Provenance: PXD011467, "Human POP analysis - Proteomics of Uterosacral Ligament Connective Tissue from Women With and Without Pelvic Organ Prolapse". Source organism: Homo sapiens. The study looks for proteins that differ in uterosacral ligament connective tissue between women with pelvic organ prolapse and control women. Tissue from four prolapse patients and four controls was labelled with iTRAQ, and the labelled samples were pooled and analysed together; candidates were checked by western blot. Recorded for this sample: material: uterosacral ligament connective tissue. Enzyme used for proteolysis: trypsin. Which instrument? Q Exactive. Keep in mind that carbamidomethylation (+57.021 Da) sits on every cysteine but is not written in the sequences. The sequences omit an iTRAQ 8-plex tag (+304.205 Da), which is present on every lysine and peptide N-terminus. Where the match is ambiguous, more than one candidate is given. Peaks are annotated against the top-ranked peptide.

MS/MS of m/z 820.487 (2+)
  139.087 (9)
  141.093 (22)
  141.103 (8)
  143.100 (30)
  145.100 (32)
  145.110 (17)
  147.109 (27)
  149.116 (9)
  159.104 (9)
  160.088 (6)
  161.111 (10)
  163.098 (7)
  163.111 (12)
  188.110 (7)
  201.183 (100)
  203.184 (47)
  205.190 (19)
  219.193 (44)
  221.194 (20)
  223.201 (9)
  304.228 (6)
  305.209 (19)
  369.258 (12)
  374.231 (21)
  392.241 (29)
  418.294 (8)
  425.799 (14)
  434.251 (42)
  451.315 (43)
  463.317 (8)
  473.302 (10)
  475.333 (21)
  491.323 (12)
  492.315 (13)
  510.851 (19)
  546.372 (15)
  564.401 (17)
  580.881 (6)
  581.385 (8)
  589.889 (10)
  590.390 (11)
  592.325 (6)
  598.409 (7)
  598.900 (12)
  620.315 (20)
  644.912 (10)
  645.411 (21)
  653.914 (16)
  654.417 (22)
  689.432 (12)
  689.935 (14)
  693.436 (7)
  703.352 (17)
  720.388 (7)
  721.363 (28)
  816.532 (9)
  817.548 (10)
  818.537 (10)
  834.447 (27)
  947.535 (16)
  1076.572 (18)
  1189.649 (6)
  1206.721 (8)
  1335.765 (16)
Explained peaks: 305.209 (tag ion), 434.251 (b1), 451.315 (y1), 564.401 (y2), 592.325 (a3), 620.315 (b3), 693.436 (y3), 703.352 (b4-H2O), 721.363 (b4), 834.447 (b5), 947.535 (b6), 1076.572 (b7), 1189.649 (b8), 1206.721 (y8)
Top candidate: EGETIIELK, 99%
PTMs: only the fixed ones; Backbone bonds with an ion: 7 of 8; Protein: Leukocyte surface antigen CD47 (CD47, Q08722); Position in protein: 122-130; Organism: Homo sapiens